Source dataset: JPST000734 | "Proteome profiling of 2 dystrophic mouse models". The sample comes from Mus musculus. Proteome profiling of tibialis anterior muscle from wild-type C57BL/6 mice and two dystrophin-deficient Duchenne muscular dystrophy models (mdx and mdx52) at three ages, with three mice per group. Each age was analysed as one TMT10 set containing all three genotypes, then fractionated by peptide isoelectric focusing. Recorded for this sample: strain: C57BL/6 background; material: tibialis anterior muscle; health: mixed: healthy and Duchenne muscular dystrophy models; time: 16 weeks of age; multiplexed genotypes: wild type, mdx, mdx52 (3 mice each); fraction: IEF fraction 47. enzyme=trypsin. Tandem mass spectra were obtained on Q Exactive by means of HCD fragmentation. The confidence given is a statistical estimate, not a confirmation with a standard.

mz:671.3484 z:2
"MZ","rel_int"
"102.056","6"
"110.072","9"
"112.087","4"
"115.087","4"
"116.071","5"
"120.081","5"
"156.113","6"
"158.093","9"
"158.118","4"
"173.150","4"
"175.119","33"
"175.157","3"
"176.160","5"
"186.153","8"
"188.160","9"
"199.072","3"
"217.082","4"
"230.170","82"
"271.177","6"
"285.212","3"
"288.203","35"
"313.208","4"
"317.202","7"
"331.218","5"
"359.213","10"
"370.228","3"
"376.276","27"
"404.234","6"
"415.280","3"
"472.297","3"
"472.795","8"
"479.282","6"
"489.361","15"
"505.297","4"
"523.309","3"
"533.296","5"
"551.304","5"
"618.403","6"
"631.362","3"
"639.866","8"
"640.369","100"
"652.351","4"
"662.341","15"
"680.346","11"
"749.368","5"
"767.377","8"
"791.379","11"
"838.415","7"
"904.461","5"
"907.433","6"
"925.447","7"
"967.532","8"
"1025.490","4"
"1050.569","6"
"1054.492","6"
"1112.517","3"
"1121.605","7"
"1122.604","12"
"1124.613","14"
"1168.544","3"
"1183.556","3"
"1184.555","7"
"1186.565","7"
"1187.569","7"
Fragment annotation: 175.119 -> y1 +R; 288.203 -> y2 +L; 662.341 -> y6; 1025.490 -> y9 +SFE; 317.202 -> b1 +[+229.1629]-S; 404.234 -> b2 +S; 551.304 -> b3 +F; 680.346 -> b4 +E; 767.377 -> b5 +S; 838.415 -> b6 +A; 925.447 -> b7 +S; 1054.492 -> b8 +E; 158.093 -> y1-NH3; 271.177 -> y2-NH3; 533.296 -> b3-H2O; 749.368 -> b5-H2O; 907.433 -> b7-H2O; 523.309 -> a3; 652.351 -> a4; 102.056 -> E immonium; 112.087 -> R-NH3 immonium; 120.081 -> F immonium; 230.170 -> whole tag
Leading candidate: [+229.1629]-SSFESASELR, probability 0.99
Modified residues: a TMT 6/10/11-plex tag on the N-terminus | Molecular formula: C54[13C]4H93N14[15N]O21 | Calculated mass: 1340.6775 Da | Error: +3.5 ppm | Intensity explained: 43% | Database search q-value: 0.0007 | Protein match: GTP-binding protein REM 1 (Rem1, O35929) | Protein positions: 166-175 | Precursor neutral mass: 1340.682 Da | Stretches of unproven order: none